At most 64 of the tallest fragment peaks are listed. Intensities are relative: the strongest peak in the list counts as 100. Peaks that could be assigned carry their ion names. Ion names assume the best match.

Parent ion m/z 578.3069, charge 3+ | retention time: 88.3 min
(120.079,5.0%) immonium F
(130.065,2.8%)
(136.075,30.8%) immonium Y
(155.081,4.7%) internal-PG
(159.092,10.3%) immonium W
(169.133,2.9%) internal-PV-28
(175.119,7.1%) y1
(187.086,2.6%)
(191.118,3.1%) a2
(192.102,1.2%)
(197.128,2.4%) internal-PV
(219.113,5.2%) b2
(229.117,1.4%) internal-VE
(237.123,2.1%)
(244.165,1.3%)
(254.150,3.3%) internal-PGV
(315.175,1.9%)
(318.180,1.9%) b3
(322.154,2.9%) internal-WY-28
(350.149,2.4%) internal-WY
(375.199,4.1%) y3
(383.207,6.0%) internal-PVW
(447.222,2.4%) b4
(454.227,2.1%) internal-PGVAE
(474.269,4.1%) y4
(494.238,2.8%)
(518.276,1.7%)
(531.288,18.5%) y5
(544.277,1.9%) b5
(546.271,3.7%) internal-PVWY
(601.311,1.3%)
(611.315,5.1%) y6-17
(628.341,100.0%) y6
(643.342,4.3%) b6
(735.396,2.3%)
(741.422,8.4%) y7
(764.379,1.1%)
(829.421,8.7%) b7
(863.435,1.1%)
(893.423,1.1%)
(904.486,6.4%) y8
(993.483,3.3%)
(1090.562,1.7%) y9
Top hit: FAVEPVWYLPGVAER [secure, 99%]
Modified residues: none; Formula: C84H121N19O21; Theoretical neutral mass: 1731.8984 Da; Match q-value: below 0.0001; Protein: GTP cyclohydrolase II (SMACR_07018, A0A8S8ZCW7); Residues: 258-272; Order taken from the database: F1-A2, A13-E14

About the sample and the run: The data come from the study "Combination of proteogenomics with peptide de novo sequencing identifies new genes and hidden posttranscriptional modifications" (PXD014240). The sample comes from Sordaria macrospora. Sample details: strain: R19027 (wild type); genotype: wild type; genome: PRJNA391581; material: mycelium; time: 7 days; medium: BMM liquid medium; method: trypsin digestion, pH 8. Peptides were generated by digestion with trypsin.